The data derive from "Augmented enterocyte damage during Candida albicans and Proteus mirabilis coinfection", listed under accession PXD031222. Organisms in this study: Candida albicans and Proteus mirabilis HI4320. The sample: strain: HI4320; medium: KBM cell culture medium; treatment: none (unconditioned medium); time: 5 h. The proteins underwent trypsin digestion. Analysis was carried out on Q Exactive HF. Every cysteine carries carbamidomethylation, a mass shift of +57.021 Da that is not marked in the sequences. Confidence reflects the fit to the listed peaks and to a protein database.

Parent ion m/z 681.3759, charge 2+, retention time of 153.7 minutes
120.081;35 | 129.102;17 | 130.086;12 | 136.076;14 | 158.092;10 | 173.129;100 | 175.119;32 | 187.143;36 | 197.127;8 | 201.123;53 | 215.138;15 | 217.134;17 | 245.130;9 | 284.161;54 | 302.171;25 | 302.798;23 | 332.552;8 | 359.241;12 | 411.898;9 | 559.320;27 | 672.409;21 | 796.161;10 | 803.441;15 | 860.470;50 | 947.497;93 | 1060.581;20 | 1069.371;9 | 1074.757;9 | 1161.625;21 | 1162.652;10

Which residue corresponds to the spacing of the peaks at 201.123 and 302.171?
The spacing of 101.048 matches threonine (T), whose residue mass is 101.048.

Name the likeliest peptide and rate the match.
SLTLSGMLAEAIR
Assignment confidence: 99%

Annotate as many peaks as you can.
158.092 y(1)-NH3, 173.129 a(2), 175.119 y(1), 187.143 int LT-CO, 197.127 int LT-H2O, 201.123 b(2), 215.138 int LT, 245.130 int ML, 284.161 b(3)-H2O, 302.171 b(3), 359.241 y(3), 559.320 y(5), 672.409 y(6), 803.441 b(8), 860.470 y(8), 947.497 y(9), 1060.581 y(10), 1161.625 y(11)

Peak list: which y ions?
y1, y3, y5, y6, y8, y9, y10 and y11.

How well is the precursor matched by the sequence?
Calculated m/z 681.3765 implies an error of -0.9 ppm.

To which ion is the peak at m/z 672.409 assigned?
Ion: y(6). m/z: 672.409. Corresponds to the last 6 residues (LAEAIR), charge 1+.